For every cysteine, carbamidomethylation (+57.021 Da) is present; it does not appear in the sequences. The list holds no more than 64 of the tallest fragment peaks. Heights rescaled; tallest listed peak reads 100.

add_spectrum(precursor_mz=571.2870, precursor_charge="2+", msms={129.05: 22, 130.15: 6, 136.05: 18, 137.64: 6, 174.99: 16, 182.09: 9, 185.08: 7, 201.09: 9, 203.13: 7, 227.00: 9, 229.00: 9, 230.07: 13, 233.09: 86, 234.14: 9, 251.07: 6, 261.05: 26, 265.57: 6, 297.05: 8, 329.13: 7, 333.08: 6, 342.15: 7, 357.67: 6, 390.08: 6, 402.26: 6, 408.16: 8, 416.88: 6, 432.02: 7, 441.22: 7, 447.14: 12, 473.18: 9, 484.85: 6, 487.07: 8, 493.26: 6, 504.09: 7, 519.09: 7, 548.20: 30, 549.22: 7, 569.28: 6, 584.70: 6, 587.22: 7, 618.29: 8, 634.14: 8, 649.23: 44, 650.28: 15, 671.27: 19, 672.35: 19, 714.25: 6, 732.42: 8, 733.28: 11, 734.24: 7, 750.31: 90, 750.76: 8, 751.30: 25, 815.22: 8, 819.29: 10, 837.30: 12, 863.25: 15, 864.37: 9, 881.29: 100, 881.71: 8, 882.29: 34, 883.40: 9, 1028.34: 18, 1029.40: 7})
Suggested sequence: LFMTTTNGTR (confidence 99%)
Modifications: none; Theoretical neutral mass: 1140.5597 Da; Mass error: -0.3 ppm; Share of listed intensity explained: 55%; Backbone bonds with an ion: 8 of 9; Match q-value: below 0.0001; Source protein: Probable 2-phosphosulfolactate phosphatase (comB, Q116L2); Residues: 98-107; Measured neutral mass: 1140.559 Da
Interpreted peaks: y1 = 174.99 | a2 = 233.09 | b2 = 261.05 | y5-H2O 2+ = 265.57 | y3 = 333.08 | y8 2+ = 441.22 | y4 = 447.14 | b4 = 493.26 | y5 = 548.20 | y5 isotope = 549.22 | y6 = 649.23 | y6 isotope = 650.28 | y7-NH3 = 733.28 | y7-NH3 isotope = 734.24 | y7 = 750.31 | y8-H2O = 863.25 | y8-H2O isotope = 864.37 | y8 = 881.29 | y9 = 1028.34 | y9 isotope = 1029.40

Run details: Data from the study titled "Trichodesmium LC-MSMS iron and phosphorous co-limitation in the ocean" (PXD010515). Taxon: Trichodesmium erythraeum IMS101. Conditions of this sample: strain: IMS101. Proteins were cut into peptides with trypsin. Instrument: Orbitrap Fusion. Fragment masses are of low resolution, good to about 0.5 m/z.